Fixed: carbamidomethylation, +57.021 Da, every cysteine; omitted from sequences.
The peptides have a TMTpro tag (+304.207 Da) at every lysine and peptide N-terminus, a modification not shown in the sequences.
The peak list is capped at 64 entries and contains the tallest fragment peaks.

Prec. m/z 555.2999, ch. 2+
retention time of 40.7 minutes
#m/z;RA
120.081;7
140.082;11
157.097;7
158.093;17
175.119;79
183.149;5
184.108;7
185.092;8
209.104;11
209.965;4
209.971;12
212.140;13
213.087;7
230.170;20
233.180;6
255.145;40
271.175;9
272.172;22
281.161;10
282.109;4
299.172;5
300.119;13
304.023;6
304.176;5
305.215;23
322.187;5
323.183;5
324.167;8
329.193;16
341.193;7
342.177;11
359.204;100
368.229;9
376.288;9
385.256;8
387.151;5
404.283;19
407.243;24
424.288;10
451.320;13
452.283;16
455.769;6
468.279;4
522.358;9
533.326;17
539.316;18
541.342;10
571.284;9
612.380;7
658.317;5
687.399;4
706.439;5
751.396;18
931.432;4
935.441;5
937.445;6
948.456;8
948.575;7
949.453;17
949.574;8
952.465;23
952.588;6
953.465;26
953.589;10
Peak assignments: 120.081 Imm-F, 157.097 SP-28 internal, 158.093 y1-17, 175.119 y1, 185.092 SP internal, 213.087 PD internal, 255.145 y2-17, 272.172 y2, 282.109 SPD-18 internal, 300.119 SPD internal, 305.215 tag ion, 341.193 y3-18, 342.177 y3-17, 359.204 y3, 387.151 SPDS internal, 424.288 a1, 452.283 b1, 539.316 b2, 571.284 y5, 658.317 y6, 751.396 b4
Candidates, best first:
#1 FSPDSPR (0.98)
Formula: C43[13C]7H77N11[15N]2O15
Calculated mass: 1108.5838 Da
Precursor error: +1.3 ppm
Intensity explained: 50%
Cleavages seen: 5 of 6
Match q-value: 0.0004
Neutral mass: 1108.585 Da
Stretches of unproven order: P3-D4

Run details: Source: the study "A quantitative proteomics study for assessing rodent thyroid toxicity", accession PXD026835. Sample: Rattus norvegicus. Experimental condition: strain: Wistar (RjHan:WI), male; material: liver; fraction: 1. Proteins were subjected to digestion with trypsin. Data were collected with HCD fragmentation on Q Exactive HF.